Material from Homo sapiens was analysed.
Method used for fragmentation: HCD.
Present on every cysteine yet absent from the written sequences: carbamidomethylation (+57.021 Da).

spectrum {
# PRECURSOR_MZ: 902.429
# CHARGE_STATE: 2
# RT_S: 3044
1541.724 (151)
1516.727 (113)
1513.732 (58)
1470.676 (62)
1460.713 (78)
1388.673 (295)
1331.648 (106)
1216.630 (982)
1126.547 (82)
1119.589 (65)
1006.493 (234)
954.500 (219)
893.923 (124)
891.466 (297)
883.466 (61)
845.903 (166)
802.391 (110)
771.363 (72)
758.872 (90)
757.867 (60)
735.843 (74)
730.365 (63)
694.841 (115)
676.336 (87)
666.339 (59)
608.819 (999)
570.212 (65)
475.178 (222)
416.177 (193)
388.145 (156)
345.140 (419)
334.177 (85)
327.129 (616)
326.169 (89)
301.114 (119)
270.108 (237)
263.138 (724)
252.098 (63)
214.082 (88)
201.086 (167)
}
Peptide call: (ac)-ASSGAGDPLDSKRGEAPF
Confidence: 99%
Theoretical neutral mass: 1802.8435 Da
Intensity explained: 87%
Order taken from the database: S11-K12, R13-E15, P17-F18
Peaks accounted for: 608.82 -> y11++; 1216.63 -> y11; 263.14 -> y2; 327.13 -> b4-H2O; 345.14 -> b4; 891.47 -> y8; 1388.67 -> y13; 270.11 -> b3-H2O; 1006.49 -> y9; 416.18 -> b5; 201.09 -> b2; 845.90 -> y17++; 1541.72 -> b16; 893.92 -> p-NH3++; 301.11 -> int(GAGD); 694.84 -> y13++; 1516.73 -> y15; 802.39 -> y16++; 1331.65 -> y12; 758.87 -> y15++; 326.17 -> int(DPL); 676.34 -> y6; 334.18 -> y3; 735.84 -> b15++; 771.36 -> b16++; 1119.59 -> y10; 570.21 -> b7-H2O; 730.37 -> y14++; 1470.68 -> b15; 666.34 -> y12++